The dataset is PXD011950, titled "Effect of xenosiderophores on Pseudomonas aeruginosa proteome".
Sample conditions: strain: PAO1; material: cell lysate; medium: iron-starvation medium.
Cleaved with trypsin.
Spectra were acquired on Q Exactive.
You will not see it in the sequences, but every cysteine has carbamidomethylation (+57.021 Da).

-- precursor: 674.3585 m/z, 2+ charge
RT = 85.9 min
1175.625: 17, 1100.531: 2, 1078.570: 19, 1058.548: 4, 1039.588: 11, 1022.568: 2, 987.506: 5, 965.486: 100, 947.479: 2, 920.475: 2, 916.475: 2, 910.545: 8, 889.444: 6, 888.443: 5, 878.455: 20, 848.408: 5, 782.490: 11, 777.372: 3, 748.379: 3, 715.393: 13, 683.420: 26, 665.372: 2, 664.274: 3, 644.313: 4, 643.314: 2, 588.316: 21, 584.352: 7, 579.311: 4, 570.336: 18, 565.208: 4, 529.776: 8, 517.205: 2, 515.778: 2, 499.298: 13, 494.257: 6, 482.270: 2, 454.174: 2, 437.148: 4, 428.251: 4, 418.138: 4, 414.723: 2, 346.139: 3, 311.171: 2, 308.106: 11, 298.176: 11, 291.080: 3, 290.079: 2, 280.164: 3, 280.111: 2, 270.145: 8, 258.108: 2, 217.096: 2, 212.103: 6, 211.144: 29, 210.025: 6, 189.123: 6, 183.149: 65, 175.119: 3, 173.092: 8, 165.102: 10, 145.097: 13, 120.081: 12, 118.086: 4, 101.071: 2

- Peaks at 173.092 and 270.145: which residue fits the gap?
  The gap comes to 97.053. The residue that fits is proline (P), residue mass 97.053.

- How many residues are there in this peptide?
  Its length is 13 residues.

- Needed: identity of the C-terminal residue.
  V, that is, valine.

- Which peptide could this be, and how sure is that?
  1. TAPISYMRPAAAV (confidence 99%)

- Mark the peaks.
  118.086 [y1]; 145.097 [a2]; 173.092 [b2]; 183.149 [internal PI-CO]; 189.123 [y2]; 211.144 [internal PI]; 270.145 [b3]; 280.164 [internal PIS-H2O]; 298.176 [internal PIS]; 311.171 [internal PAAA]; 428.251 [y5]; 579.311 [y11-H2O^2]; 584.352 [y6]; 588.316 [y11^2]; 715.393 [y7]; 748.379 [internal PISYMR]; 878.455 [y8]; 947.479 [y9-H2O]; 965.486 [y9]; 1078.570 [y10]; 1175.625 [y11]